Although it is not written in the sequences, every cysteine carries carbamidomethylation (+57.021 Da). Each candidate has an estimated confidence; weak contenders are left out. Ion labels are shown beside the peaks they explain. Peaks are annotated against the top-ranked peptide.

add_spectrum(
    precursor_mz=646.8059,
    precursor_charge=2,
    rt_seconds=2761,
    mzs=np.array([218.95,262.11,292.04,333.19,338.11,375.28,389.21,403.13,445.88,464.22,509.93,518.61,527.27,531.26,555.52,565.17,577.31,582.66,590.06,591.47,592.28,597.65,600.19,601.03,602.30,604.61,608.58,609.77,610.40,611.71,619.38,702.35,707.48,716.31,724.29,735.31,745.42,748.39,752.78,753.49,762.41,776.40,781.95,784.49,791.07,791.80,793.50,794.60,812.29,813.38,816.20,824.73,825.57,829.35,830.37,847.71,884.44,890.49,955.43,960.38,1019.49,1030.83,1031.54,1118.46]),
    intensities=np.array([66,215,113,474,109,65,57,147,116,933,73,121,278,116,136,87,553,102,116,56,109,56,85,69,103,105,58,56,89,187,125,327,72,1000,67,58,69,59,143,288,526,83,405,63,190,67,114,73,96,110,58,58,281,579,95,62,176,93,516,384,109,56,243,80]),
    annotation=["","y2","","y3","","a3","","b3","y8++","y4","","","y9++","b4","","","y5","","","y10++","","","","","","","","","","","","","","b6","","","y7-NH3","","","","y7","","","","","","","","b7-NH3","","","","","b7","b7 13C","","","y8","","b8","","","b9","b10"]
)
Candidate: [Gln->pyro-Glu]-QQYQNALMASR (0.99)
Modifications: cyclisation to pyroglutamate on the N-terminus | Error: -0.5 ppm | Bonds covered: 9 of 10 | Measured neutral mass: 1291.597 Da

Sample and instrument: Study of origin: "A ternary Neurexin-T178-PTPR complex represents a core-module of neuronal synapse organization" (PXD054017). Species listed for the study: Mus musculus and Rattus norvegicus. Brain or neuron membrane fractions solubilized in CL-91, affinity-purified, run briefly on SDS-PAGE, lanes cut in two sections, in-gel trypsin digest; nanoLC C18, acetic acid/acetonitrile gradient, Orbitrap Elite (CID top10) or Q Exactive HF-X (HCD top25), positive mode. Sample conditions: material: brain membrane fraction; genotype: NRX3 knockout; treatment: affinity purification with anti-NRX3; method: Orbitrap Elite, CID top10. Proteolytic enzyme: trypsin. Fragmentation | CID. Low-resolution MS/MS; allow 0.5 m/z on fragment masses.